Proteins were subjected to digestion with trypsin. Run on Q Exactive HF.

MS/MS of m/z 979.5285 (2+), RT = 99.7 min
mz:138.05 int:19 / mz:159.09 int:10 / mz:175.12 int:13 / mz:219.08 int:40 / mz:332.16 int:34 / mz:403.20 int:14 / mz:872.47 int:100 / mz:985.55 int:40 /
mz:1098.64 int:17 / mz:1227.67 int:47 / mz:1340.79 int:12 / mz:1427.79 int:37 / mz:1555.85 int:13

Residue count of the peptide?
17 amino acid residues.

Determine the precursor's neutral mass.
Taking the proton mass 1.00728 off the m/z and then multiplying by 2 gives 1957.042 Da.

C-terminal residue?
Arginine [R].

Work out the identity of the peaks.
ion	m/z
y1+ +R	175.12
y7+	872.47
y8+ +L	985.55
y9+ +I	1098.64
y10+ +E	1227.67
y12+ +SL	1427.79
y13+ +Q	1555.85
b2+ +AM(ox)	219.08
b3+ +L	332.16
b4+ +A	403.20

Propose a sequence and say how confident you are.
AM(ox)LAQSLEILPIEC(cam)VVR (99%)